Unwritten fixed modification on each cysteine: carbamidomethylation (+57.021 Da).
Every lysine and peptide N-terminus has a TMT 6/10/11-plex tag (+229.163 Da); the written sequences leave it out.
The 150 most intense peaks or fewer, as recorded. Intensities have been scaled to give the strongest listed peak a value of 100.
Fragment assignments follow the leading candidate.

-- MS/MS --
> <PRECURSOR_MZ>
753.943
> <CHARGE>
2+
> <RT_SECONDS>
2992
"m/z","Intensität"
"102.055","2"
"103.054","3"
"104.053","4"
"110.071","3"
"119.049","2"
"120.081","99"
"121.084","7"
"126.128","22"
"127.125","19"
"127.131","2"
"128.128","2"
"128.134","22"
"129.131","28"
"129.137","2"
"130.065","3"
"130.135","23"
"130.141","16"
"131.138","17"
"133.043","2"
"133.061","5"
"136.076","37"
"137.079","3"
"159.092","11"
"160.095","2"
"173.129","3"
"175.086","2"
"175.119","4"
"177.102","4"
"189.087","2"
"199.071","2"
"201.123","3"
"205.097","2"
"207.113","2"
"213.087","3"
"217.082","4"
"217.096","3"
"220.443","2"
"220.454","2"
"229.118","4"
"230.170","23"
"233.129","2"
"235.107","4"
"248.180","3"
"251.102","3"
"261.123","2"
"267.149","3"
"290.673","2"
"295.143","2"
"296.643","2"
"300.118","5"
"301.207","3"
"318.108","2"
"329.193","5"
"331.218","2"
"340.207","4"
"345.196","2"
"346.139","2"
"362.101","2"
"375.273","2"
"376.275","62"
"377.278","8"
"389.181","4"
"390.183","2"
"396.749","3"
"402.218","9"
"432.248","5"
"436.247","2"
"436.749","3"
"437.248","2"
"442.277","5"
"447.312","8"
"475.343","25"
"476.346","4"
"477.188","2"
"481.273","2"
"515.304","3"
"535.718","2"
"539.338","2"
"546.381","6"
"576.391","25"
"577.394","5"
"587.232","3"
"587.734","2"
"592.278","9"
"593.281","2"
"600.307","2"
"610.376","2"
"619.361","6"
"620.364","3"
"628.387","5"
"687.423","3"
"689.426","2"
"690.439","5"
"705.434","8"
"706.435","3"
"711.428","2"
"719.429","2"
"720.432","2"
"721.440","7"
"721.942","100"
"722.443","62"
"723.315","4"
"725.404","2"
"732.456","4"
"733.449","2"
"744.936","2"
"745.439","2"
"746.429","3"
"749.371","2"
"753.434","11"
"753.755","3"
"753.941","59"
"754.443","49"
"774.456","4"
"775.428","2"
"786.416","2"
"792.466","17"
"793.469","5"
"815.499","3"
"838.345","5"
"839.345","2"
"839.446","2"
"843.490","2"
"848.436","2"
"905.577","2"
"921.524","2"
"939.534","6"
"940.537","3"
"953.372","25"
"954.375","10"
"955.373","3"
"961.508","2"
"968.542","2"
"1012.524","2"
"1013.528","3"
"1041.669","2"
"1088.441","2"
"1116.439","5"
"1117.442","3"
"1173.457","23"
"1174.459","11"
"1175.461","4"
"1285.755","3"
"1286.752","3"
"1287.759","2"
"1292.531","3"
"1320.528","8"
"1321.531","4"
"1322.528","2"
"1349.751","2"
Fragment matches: 104.05 -> imm M, 126.13 -> reporter, 127.13 -> reporter, 127.13 -> reporter, 128.13 -> reporter, 128.13 -> reporter, 129.13 -> reporter, 129.14 -> reporter, 130.14 -> reporter, 130.14 -> reporter, 131.14 -> reporter, 159.09 -> imm W, 160.10 -> imm W+i, 230.17 -> cleaved tag, 376.28 -> y1, 377.28 -> y1+i, 402.22 -> b2, 475.34 -> y2, 476.35 -> y2+i, 515.30 -> b3, 546.38 -> y3, 610.38 -> b4-H2O, 628.39 -> b4, 721.94 -> parent-CH4SO²⁺, 722.44 -> parent-CH4SO²⁺+i, 732.46 -> y4, 744.94 -> parent-H2O²⁺, 745.44 -> parent-H2O²⁺+i, 753.94 -> parent²⁺, 754.44 -> parent²⁺+i, 775.43 -> b5, 815.50 -> y5-CH4SO, 961.51 -> b6, 968.54 -> b7-CH4SO, 1041.67 -> y7-CH4SO
Shortlist:
- GDLLM(ox)WAVK (0.99)
Chemical formula: C64[13C]8H117N13[15N]2O17S
Intensity explained: 51%
Cleavages seen: 7 of 8
Source protein: Efflux RND transporter periplasmic adaptor subunit (DQK91_01460, A0A6P1ZQ27)
Protein's organism: Oceanidesulfovibrio marinus
Observed mass: 1505.871 Da
Stretches of unproven order: G1-D2
Probably co-isolated: AMCMDDYGFFSETVK (3+), giving 432.25 -> b2, 576.39 -> y3, 592.28 -> b3, 705.43 -> y4, 723.32 -> b4, 792.47 -> y5, 838.35 -> b5, 939.53 -> y6, 953.37 -> b6, 1116.44 -> b7, 1173.46 -> b8, 1320.53 -> b9

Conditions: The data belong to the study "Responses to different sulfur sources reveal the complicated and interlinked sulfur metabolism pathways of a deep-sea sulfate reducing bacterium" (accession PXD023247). The specimen is from Oceanidesulfovibrio marinus. The sample: run type: fraction series; strain: CS1; material: cells. Enzyme used for proteolysis: trypsin. Spectra were recorded on Q Exactive Plus using HCD fragmentation.